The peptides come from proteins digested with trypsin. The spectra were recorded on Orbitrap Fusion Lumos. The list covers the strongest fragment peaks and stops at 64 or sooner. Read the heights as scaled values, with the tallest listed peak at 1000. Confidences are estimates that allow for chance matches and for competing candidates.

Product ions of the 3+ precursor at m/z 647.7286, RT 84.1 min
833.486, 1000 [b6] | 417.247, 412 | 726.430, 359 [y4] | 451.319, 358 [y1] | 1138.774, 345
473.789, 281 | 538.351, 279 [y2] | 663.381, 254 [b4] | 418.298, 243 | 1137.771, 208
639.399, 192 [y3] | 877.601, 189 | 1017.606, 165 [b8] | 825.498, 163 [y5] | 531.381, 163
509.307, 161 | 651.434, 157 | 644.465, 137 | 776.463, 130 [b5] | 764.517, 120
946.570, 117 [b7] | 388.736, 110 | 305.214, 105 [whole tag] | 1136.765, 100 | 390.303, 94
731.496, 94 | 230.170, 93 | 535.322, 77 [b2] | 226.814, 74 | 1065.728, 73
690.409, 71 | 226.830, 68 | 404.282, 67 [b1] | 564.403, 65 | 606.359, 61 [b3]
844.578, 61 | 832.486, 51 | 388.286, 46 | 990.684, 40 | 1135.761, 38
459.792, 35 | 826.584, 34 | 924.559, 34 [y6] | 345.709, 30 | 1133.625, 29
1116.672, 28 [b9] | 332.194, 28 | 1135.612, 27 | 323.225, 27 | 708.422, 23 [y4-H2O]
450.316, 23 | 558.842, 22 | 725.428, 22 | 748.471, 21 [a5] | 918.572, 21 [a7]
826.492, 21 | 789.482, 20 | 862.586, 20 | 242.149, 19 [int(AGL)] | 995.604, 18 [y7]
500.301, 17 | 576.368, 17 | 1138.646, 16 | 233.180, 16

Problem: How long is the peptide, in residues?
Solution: Residues: 14.

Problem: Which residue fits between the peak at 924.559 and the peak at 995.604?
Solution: Difference 71.045, in line with alanine (A) (residue mass 71.037).

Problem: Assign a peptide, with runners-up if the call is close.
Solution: (tmtpro)-VMAGLGIAVVSTSK(tmtpro) - 0.99

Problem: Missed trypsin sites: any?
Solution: No missed sites.

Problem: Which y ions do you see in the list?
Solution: y1, y2, y3, y4, y5, y6 and y7.

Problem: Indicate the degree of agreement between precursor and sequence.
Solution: From the calculated m/z, 647.7281, an error of +0.7 ppm follows.